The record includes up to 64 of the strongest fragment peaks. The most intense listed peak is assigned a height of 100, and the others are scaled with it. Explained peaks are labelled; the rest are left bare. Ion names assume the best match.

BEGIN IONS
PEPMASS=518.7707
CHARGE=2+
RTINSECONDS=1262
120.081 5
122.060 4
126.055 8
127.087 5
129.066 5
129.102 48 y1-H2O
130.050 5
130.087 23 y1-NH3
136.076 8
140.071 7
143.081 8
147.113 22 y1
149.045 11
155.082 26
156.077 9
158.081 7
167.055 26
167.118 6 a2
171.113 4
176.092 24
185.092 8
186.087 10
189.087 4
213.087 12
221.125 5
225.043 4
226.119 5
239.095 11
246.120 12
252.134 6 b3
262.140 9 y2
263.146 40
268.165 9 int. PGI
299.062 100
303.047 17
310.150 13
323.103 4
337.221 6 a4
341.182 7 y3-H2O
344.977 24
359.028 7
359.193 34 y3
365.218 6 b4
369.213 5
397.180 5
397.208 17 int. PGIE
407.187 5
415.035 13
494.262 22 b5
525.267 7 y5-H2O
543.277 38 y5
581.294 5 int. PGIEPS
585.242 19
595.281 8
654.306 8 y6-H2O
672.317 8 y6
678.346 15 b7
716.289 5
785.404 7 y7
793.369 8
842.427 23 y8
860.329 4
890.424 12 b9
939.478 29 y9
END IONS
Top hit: PPGIEPSPDK
Confidence in the match: 99%
Modifications: none
Chemical formula: C46H73N11O16
Monoisotopic mass: 1035.5237 Da
Share of listed intensity explained: 42%
Backbone bonds with an ion: 8 of 9
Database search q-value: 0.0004
Source protein: Catalase (CAT, P00432)
Location: 340-349
Taxon: Bos taurus
Peptide ends: one end was not made by the enzyme
Order taken from the database: P6-S7

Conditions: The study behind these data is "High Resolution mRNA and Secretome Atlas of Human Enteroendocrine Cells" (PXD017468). The sample originates from Homo sapiens. Sample conditions: material: organoid conditioned medium; treatment: forskolin; dose: 10 µM; time: 24 h secretion after 5 days differentiation; extract: 10 kDa filtrate, endogenous peptides. Protein digestion was performed with trypsin. Measured on Q Exactive HF (HCD).